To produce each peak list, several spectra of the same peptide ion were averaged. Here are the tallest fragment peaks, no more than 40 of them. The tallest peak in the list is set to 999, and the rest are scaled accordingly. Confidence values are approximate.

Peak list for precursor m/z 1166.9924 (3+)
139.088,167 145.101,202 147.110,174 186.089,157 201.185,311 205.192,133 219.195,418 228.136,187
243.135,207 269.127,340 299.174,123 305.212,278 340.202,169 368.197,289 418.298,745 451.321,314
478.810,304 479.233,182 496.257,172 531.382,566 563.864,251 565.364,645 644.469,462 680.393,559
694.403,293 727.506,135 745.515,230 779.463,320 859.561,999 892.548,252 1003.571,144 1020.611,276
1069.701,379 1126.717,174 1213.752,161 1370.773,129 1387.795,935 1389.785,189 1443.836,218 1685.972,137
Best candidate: (+304.21)-LLLTNPLGSTELELNAQPGNVQLVDNK(+304.21)
Reliability: almost certain, 99%
Modifications: an iTRAQ 8-plex tag on the N-terminus and an iTRAQ 8-plex tag on K27
Matched intensity: 80%
Bonds covered: 17 of 26
Species: Escherichia coli
Stretches of unproven order: P6-L7, T10-E11, L12-E13, L14-Q17, P18-V21
Fragment matches:
  859.561 b5
  1387.795 y10
  418.298 b1
  565.364 y2
  531.382 b2
  680.393 y3
  644.469 b3
  1069.701 b7
  269.127 internal-PGN
  779.463 y4
  451.321 y1
  694.403 y10++
  368.197 internal-PGNV
  305.212 intact tag
  1020.611 y6
  892.548 y5
  745.515 b4
  1443.836 b11
  243.135 internal-EL
  228.136 internal-LN
  1126.717 b8
  496.257 internal-PGNVQ
  1213.752 b9
  186.089 internal-NA
  1003.571 y6-NH3
  1685.972 b13
  727.506 b4-H2O
  1370.773 y10-NH3
  299.174 internal-LNA

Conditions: Organism of origin: Escherichia coli. MS2 fragmentation method: HCD.